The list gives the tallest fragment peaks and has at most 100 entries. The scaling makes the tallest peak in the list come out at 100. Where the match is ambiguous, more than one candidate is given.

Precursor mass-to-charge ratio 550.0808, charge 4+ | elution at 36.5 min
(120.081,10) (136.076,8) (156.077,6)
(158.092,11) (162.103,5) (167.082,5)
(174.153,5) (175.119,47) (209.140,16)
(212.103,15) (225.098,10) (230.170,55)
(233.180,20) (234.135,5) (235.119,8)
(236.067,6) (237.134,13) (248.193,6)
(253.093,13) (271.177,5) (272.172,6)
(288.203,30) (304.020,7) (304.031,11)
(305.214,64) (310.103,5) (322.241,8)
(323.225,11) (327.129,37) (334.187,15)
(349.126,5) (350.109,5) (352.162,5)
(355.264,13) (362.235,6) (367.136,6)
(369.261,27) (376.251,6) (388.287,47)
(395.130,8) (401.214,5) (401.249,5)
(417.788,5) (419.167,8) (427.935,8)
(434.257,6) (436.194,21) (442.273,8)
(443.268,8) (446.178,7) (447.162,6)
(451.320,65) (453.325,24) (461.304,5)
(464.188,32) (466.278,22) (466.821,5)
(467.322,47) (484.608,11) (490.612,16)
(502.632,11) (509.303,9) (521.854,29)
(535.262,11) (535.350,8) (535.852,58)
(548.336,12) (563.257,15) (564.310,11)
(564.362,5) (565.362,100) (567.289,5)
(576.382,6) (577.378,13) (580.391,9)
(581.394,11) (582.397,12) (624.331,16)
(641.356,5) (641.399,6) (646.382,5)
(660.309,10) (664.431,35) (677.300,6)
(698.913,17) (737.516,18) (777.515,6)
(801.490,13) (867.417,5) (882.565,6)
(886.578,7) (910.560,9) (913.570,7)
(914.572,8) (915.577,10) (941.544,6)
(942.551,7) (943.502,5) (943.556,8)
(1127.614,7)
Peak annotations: y1 at 451.320 | y2 at 565.362 | y3 at 664.431 | y4 at 801.490 | y4^2+ at 401.249 | y7 at 1127.614 | y7^2+ at 564.310 | b1 at 737.516 | b1^2+ at 369.261 | b2^2+ at 417.788 | b3^2+ at 467.322 | b4^2+ at 535.852 | b6^2+ at 641.399 | b6^3+ at 427.935 | b7^2+ at 698.913 | b7^3+ at 466.278 | y2-NH3 at 548.336 | y8-NH3^2+ at 624.331 | internal PND at 327.129 | internal PVH at 334.187 | internal DHV at 352.162 | internal NDH at 367.136 | internal HPND at 464.188 | internal PNDHV at 563.257 | internal PVHPND at 660.309 | internal PNDHVN at 677.300 | tag ion at 305.214
Best candidate: (+304.21)-K(+304.21)PVHPNDHVNK(+304.21) (99%)
Chemical formula: C80[13C]21H164N22[15N]6O25
Calculated monoisotopic mass: 2196.2949 Da
Share of listed intensity explained: 46%
Cleavages seen: 9 of 10
Species: Rattus norvegicus
Residues the ladder does not order: P5-N6

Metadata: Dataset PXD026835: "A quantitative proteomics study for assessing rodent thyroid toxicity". The material is from Rattus norvegicus. Sample conditions: strain: Wistar (RjHan:WI), male; material: liver; fraction: 2. Enzyme used for proteolysis: trypsin. MS2 spectra: HCD, acquired on Q Exactive HF.